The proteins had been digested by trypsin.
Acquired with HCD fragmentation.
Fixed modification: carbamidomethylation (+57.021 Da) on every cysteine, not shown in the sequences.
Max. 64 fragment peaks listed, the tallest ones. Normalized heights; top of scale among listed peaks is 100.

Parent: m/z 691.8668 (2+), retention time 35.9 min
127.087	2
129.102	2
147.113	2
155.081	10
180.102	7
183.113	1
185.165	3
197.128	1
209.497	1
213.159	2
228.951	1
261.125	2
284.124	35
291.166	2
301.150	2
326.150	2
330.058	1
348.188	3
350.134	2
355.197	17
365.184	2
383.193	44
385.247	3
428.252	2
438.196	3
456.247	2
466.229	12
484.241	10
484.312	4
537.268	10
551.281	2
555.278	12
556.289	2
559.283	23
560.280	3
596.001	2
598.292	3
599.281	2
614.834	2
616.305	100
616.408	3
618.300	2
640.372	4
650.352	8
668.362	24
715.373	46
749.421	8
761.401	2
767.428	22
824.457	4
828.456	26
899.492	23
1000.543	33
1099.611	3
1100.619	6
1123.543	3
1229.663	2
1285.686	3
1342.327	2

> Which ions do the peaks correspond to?
y1 +K (147.11); y3 +SG (291.17); y4 +G (348.19); y6 +PN (559.28); y7 +G (616.31); y8 +V (715.37); y9 +L (828.46); y10 +A (899.49); y11 +T (1000.54); y12 +V (1099.61); y13^2+ +E (614.83); y14 +G (1285.69); b2 +PG (155.08); b3 +E (284.12); b4 +V (383.19); b5 +T (484.24); b6 +A (555.28); b7 +L (668.36); b8 +V (767.43); b9 +G (824.46); y1-H2O (129.10); y7-H2O (598.29); y7-NH3 (599.28); b4-H2O (365.18); b5-H2O (466.23); b6-H2O (537.27); b7-H2O (650.35); b8-H2O (749.42); a2 (127.09); a4 (355.20); a5 (456.25); int(LV-CO) (185.17); int(LV) (213.16); int(VTAL) (385.25)

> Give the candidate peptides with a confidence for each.
PGEVTALVGPNGSGK (confident, 99%)

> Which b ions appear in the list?
b2, b3, b4, b5, b6, b7, b8 and b9.

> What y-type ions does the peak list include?
y1, y3, y4, y6, y7, y8, y9, y10, y11, y12, y13 and y14.

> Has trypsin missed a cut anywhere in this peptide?
Missed sites: 0.

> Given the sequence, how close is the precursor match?
The error is -0.8 ppm relative to the theoretical m/z of 691.8673.